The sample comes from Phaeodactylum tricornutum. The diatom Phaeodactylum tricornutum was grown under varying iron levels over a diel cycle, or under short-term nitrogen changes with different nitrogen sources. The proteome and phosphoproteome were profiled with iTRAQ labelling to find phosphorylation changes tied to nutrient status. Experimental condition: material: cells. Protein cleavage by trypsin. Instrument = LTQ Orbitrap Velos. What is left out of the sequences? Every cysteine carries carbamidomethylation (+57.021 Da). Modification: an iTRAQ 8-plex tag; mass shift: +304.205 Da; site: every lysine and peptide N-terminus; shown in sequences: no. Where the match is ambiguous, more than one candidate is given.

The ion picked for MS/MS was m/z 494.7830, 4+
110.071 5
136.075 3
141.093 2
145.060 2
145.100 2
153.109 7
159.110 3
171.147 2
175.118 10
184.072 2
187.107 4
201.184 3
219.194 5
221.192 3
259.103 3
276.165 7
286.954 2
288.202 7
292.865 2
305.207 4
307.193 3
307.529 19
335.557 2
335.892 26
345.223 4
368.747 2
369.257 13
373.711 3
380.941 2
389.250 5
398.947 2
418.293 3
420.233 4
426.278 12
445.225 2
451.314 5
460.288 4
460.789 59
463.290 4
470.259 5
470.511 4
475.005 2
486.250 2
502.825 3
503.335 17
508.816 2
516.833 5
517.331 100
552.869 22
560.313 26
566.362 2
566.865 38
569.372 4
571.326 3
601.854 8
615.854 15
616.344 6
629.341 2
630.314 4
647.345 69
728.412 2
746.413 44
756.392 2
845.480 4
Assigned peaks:
175.118 y1
276.165 y2
389.250 y3
560.313 y5
647.345 y6
746.413 y7
373.711 y7^2+
845.480 y8
369.257 b1^2+
426.278 b2^2+
615.854 b5^2+
630.314 y6-NH3
460.789 b3-H3PO4^2+
517.331 b4-H3PO4^2+
566.865 b5-H3PO4^2+
145.060 internal-SG
187.107 internal-VS
259.103 internal-SGN
Best match: KNS(+79.97)LVVSGNLTR - 0.99
PTMs: phosphorylation on S3; Molecular formula: C68[13C]14H147N24[15N]2O27P; Calculated mass: 1975.1077 Da; Error: -2.4 ppm; Explained intensity: 65%; Bonds covered: 9 of 11; Protein: F-box domain-containing protein (PTTT1_LOCUS9261, A0A8J9S1Q0); Species: Phaeodactylum tricornutum; Precursor neutral mass: 1975.103 Da